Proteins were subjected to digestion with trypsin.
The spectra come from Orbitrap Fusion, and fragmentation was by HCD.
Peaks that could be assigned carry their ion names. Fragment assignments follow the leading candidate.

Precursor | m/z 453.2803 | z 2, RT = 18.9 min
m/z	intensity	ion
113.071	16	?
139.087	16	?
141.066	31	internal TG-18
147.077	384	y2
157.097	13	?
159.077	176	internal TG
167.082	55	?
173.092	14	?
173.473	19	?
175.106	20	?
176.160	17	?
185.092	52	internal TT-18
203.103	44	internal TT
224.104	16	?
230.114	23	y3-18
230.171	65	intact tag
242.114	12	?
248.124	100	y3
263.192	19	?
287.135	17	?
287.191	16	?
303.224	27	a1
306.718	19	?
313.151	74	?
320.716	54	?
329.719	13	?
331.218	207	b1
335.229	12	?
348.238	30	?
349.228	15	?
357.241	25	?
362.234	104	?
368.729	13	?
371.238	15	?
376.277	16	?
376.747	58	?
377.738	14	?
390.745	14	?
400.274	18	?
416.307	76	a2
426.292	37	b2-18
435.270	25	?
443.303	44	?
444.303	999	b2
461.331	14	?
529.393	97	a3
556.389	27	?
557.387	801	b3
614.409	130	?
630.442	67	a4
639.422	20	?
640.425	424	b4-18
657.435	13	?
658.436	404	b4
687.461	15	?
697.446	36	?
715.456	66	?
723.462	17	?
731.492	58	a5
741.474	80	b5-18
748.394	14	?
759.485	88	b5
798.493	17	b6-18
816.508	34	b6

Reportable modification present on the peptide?
Yes. Present: a TMT 6/10/11-plex tag on the N-terminus.

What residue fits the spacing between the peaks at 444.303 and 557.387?
The interval measures 113.084 and matches leucine or isoleucine (L/I), residue mass 113.084.

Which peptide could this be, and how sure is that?
(tmt)-TLLTTGA, 0.99

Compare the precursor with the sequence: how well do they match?
Referenced to the computed m/z of 453.2789, the error is +3.1 ppm.

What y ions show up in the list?
y2 and y3.